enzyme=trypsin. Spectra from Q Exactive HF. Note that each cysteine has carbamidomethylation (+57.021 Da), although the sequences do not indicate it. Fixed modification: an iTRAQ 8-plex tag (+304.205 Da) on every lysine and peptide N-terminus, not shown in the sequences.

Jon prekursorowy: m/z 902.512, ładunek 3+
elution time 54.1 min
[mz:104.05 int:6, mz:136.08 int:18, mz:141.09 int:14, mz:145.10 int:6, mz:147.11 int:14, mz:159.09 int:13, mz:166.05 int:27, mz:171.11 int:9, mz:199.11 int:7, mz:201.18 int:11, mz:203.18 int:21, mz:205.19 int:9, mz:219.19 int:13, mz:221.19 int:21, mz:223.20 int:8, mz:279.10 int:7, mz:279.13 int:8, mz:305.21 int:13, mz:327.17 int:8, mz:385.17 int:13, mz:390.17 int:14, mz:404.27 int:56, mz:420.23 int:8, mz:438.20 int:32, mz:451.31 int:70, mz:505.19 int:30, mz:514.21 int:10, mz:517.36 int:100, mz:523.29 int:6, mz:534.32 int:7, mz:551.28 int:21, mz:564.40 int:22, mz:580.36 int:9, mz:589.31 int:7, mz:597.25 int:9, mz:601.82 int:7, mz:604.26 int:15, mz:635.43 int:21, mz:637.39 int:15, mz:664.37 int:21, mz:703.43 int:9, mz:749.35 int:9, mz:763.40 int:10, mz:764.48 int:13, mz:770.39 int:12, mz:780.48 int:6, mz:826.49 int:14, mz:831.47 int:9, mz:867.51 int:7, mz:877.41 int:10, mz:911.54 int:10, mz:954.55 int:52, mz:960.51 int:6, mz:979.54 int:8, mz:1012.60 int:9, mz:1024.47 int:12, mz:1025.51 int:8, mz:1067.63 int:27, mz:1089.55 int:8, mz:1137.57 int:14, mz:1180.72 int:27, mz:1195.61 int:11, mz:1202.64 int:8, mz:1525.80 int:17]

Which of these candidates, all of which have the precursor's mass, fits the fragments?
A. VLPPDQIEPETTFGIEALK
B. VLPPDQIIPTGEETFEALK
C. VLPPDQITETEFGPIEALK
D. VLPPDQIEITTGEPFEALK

Answer: B
b and y ions matched to peaks: 9 for A, 15 for B, 9 for C and 10 for D.

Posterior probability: 0.99
Fragment assignments: b2+ (517.36) | y1+ (451.31) | b1+ (404.27) | b6+ (954.55) | int(PPDQ) (438.20) | b8+ (1180.72) | b7+ (1067.63) | y2+ (564.40) | y9++ (664.37) | int(PPDQI) (551.28) | y3+ (635.43) | y11+ (1525.80) | b5+ (826.49) | y4+ (764.48) | int(PTGE) (385.17) | y5+ (911.54) | int(PTGEE) (514.21) | y11++ (763.40) | y6+ (1012.60) | int(PT-CO) (171.11) | int(PT) (199.11)